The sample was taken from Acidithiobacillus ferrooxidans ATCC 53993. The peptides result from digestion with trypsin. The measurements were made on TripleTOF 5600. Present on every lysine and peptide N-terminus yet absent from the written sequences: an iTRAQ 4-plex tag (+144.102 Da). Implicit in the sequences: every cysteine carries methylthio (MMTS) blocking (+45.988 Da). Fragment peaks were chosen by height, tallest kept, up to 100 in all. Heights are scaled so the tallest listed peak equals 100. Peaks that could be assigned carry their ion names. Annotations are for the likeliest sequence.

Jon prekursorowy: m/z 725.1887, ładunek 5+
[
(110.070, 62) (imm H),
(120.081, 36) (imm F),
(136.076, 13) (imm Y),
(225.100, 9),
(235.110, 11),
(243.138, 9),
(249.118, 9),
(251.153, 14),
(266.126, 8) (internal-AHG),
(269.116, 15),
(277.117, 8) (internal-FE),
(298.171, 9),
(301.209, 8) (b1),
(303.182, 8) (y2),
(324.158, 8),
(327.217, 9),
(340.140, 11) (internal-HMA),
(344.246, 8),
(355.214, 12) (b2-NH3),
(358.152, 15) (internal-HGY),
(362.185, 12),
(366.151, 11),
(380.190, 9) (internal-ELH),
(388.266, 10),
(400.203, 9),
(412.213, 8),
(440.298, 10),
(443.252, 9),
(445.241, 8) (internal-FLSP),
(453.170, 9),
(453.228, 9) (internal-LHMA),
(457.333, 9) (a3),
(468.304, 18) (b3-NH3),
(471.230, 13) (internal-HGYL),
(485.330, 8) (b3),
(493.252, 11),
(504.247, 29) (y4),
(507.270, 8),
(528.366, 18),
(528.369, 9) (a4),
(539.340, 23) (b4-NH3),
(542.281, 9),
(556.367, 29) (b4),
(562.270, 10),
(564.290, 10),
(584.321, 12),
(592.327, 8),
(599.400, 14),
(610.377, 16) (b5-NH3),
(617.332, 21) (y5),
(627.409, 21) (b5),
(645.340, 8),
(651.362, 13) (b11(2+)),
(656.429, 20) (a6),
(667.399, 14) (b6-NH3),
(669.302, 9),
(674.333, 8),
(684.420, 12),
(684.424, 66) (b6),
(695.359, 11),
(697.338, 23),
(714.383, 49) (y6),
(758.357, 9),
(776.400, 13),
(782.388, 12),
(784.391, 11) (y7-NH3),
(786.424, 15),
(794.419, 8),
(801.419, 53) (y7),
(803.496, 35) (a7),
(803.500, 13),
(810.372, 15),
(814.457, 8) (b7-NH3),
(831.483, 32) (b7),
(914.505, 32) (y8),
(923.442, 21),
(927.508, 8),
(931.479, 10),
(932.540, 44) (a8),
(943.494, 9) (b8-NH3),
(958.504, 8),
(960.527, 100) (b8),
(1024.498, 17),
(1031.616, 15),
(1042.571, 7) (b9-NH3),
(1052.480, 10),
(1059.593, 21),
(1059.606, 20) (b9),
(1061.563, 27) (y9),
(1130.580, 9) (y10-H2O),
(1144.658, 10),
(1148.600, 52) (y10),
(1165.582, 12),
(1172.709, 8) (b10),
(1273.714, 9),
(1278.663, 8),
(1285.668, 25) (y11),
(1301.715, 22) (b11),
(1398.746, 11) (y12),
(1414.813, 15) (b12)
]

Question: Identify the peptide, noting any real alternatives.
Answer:
1. RALAAGFEVLELHMAHGYLLHSFLSPISNQR	0.99

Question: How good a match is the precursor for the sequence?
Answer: Calculated m/z: 725.1905; error: -2.5 ppm.

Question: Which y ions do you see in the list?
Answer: y2, y4, y5, y6, y7, y8, y9, y10, y11 and y12.